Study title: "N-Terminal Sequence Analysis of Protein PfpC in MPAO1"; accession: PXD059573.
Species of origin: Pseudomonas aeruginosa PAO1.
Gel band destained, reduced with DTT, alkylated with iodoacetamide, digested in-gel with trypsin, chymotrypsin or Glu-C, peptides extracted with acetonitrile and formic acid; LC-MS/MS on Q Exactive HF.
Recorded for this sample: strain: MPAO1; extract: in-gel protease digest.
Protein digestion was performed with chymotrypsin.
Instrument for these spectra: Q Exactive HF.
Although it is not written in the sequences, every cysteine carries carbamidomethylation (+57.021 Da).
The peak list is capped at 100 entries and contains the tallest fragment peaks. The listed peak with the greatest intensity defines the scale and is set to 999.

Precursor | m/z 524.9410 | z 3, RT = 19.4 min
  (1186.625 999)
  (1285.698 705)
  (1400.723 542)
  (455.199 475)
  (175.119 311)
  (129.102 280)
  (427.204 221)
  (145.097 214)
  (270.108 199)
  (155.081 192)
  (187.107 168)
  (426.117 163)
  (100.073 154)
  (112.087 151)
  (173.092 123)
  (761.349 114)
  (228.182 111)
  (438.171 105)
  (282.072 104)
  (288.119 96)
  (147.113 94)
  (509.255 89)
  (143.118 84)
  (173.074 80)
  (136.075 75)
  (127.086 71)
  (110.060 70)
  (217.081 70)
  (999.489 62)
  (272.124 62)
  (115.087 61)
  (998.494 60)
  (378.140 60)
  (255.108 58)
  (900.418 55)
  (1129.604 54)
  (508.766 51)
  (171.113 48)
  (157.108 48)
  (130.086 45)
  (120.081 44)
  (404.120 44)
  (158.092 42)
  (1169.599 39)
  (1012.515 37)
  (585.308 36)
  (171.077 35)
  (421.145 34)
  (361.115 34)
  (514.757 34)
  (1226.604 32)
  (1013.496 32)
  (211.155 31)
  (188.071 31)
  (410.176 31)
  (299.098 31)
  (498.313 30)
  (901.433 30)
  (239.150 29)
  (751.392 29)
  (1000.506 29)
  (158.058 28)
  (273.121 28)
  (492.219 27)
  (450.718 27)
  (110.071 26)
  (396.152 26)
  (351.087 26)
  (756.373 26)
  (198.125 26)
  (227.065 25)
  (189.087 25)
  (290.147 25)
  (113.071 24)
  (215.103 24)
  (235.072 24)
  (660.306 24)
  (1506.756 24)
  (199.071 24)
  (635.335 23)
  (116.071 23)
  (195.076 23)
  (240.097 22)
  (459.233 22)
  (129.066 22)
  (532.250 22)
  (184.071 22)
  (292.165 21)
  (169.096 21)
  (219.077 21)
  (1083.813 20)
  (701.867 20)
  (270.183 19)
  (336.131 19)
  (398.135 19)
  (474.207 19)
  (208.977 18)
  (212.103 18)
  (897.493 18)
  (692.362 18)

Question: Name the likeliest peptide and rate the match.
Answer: ATDVGIVRTQNQDR (prob. 0.99)

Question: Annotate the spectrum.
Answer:
y1	175.12
y2	290.15
y4	532.25
y5	660.31
y6	761.35
y7^2	459.23
y8^2	508.77
y9	1129.60
y10	1186.63
y11	1285.70
y12	1400.72
y13^2	751.39
b2	173.09
b3	288.12
y1-H2O	157.11
y1-NH3	158.09
y2-NH3	273.12
y7-NH3	900.42
y7-NH3^2	450.72
y8-NH3	999.49
y10-NH3	1169.60
y10-NH3^2	585.31
y12-NH3^2	692.36
b2-H2O	155.08
b3-H2O	270.11
a2	145.10
internal-GI-CO	143.12
internal-GI	171.11
internal-DV-CO	187.11
internal-TD-CO	189.09
internal-TD-H2O	199.07
internal-DV	215.10
internal-TD	217.08
internal-VGI	270.18
internal-DVG	272.12
R-NH3 immonium	112.09

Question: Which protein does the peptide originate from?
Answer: Putative 2C-like protein phosphatase (PA4673.14, C6JW52), residues 38 to 51.